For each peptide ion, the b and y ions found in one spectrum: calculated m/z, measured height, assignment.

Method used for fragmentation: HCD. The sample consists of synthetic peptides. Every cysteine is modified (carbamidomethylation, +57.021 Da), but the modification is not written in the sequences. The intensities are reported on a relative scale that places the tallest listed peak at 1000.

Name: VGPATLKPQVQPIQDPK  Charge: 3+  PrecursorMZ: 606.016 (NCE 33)
mz: 244.17 h: 1000 id: y2
mz: 697.39 h: 570 id: y6
mz: 1149.63 h: 300 id: y10
mz: 781.95 h: 130 id: y14^2
mz: 746.43 h: 120 id: y13^2
mz: 147.11 h: 100 id: y1
mz: 639.36 h: 100 id: y11^2
mz: 575.32 h: 90 id: y10^2
mz: 325.19 h: 80 id: b4
mz: 157.10 h: 70 id: b2
mz: 254.15 h: 60 id: b3
mz: 858.99 h: 60 id: y16^2
mz: 892.53 h: 60 id: b9
mz: 487.25 h: 50 id: y4
mz: 924.51 h: 50 id: y8
mz: 359.19 h: 40 id: y3
mz: 825.45 h: 40 id: y7
mz: 600.34 h: 30 id: y5
mz: 667.41 h: 30 id: b7
mz: 695.91 h: 30 id: y12^2
mz: 830.48 h: 30 id: y15^2
mz: 349.20 h: 20 id: y6^2
mz: 539.32 h: 20 id: b6
mz: 991.59 h: 20 id: b10
mz: 1277.72 h: 20 id: y11
mz: 446.77 h: 10 id: b9^2
mz: 1052.57 h: 10 id: y9

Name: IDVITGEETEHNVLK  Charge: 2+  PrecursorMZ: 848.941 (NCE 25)
mz: 1256.61 h: 1000 id: y11
mz: 328.19 h: 720 id: b3
mz: 1155.56 h: 720 id: y10
mz: 734.89 h: 580 id: y13^2
mz: 685.35 h: 440 id: y12^2
mz: 628.81 h: 340 id: y11^2
mz: 1369.70 h: 230 id: y12
mz: 792.40 h: 200 id: y14^2
mz: 840.46 h: 180 id: y7
mz: 969.50 h: 180 id: y8
mz: 1437.69 h: 160 id: b13
mz: 441.27 h: 140 id: b4
mz: 1098.54 h: 140 id: y9
mz: 1550.77 h: 140 id: b14
mz: 542.32 h: 130 id: b5
mz: 229.12 h: 120 id: b2
mz: 610.37 h: 120 id: y5
mz: 260.20 h: 110 id: y2
mz: 147.11 h: 90 id: y1
mz: 473.31 h: 90 id: y4
mz: 1224.57 h: 70 id: b11
mz: 719.35 h: 60 id: b13^2
mz: 739.41 h: 60 id: y6
mz: 1338.62 h: 60 id: b12
mz: 578.29 h: 50 id: y10^2
mz: 728.38 h: 50 id: b7
mz: 359.27 h: 40 id: y3
mz: 1468.76 h: 40 id: y13
mz: 599.34 h: 30 id: b6
mz: 669.81 h: 30 id: b12^2
mz: 857.43 h: 30 id: b8
mz: 958.47 h: 20 id: b9
mz: 1087.52 h: 20 id: b10

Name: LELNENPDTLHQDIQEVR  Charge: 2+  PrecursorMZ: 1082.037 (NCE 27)
mz: 1450.73 h: 1000 id: y12
mz: 960.97 h: 760 id: y16^2
mz: 1024.52 h: 740 id: y8
mz: 782.89 h: 460 id: y13^2
mz: 887.46 h: 370 id: y7
mz: 713.35 h: 340 id: b6
mz: 904.43 h: 330 id: y15^2
mz: 1238.65 h: 330 id: y10
mz: 644.37 h: 290 id: y5
mz: 725.87 h: 290 id: y12^2
mz: 759.40 h: 240 id: y6
mz: 1025.50 h: 230 id: y17^2
mz: 274.19 h: 220 id: y2
mz: 1276.62 h: 210 id: b11
mz: 1137.60 h: 200 id: y9
mz: 1564.77 h: 200 id: y13
mz: 175.12 h: 190 id: y1
mz: 599.30 h: 170 id: b5
mz: 847.41 h: 170 id: y14^2
mz: 531.29 h: 160 id: y4
mz: 1519.70 h: 160 id: b13
mz: 925.43 h: 140 id: b8
mz: 243.13 h: 130 id: b2
mz: 1139.56 h: 110 id: b10
mz: 403.23 h: 100 id: y3
mz: 470.26 h: 90 id: b4
mz: 1404.68 h: 90 id: b12
mz: 1353.68 h: 80 id: y11
mz: 1632.79 h: 80 id: b14
mz: 1026.47 h: 50 id: b9
mz: 356.22 h: 30 id: b3
mz: 1760.84 h: 30 id: b15
mz: 1988.96 h: 20 id: b17